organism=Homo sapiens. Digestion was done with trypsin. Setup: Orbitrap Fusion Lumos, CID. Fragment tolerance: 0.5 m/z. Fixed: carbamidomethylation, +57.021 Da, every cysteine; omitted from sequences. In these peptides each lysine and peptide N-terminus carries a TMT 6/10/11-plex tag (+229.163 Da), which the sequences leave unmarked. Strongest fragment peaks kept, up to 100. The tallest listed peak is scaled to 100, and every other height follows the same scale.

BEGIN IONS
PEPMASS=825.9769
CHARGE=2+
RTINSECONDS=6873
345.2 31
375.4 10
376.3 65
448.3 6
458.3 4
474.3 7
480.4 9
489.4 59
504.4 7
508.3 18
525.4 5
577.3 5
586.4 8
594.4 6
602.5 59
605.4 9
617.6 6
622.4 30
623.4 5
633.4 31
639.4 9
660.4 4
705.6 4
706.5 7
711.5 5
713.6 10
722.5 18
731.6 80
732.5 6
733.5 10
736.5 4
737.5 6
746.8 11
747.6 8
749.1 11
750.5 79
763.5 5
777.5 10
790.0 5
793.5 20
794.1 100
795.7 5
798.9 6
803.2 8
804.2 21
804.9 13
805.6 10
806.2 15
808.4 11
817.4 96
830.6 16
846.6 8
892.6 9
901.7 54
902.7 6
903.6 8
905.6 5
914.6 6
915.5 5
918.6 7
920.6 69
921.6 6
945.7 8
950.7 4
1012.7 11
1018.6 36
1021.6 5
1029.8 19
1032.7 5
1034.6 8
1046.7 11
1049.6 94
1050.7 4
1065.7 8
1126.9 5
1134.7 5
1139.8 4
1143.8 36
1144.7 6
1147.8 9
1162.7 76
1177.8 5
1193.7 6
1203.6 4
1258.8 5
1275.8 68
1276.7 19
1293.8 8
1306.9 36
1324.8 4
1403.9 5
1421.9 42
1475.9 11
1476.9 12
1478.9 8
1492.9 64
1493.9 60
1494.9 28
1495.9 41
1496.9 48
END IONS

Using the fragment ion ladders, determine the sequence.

Neutral mass 1649.939 Da (precursor m/z 825.9769, 2+).

y ladder from the C-terminus, baseline water + proton = 19.018:
y1 376.3: +357.3 = K(+229.16)
y2 489.4: +113.1 = L/I
y3 602.5: +113.1 = L/I
y4 731.6: +129.1 = E
y5 830.6: +99.0 = V
y6 901.7: +71.1 = A
y7 1029.8: +128.1 = Q
y8 1143.8: +114.0 = N
y9 1306.9: +163.1 = Y
Going from the last y ion to the whole peptide (MH+): 344.0 = D with the terminal +229.16

Take a proton (1.007) as the start and read the b series from the N-terminus:
b1 345.2: +344.2 = D with the terminal +229.16
b2 508.3: +163.1 = Y
b3 622.4: +114.1 = N
b4 750.5: +128.1 = Q
b6 920.6: +170.1 = a gap consistent with A + V, or G + L/I
b7 1049.6: +129.0 = E
b8 1162.7: +113.1 = L/I
b9 1275.8: +113.1 = L/I
Step from the final b ion to the whole peptide (MH+ - H2O): 357.1 = K(+229.16)

Spectrum assigned to DYNQAVEILK (calc. 1649.939 Da). The masses do not tell L from I, so that choice is not read from the ladders.

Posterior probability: 0.99
Peak labels: 376.3 (y1) | 489.4 (y2) | 602.5 (y3) | 731.6 (y4) | 830.6 (y5) | 901.7 (y6) | 1029.8 (y7) | 1143.8 (y8) | 1306.9 (y9) | 345.2 (b1) | 508.3 (b2) | 622.4 (b3) | 750.5 (b4) | 920.6 (b6) | 1049.6 (b7) | 1162.7 (b8) | 1275.8 (b9) | 713.6 (y4-H2O) | 1012.7 (y7-NH3) | 605.4 (b3-NH3) | 733.5 (b4-NH3) | 903.6 (b6-NH3) | 1032.7 (b7-NH3) | 1258.8 (b9-NH3) | 480.4 (a2) | 594.4 (a3) | 722.5 (a4) | 793.5 (a5) | 892.6 (a6) | 1021.6 (a7) | 1134.7 (a8) | 817.4 (prec-H2O 2+) | 623.4 (b3 iso1) | 921.6 (b6 iso1) | 1050.7 (b7 iso1) | 1276.7 (b9 iso1)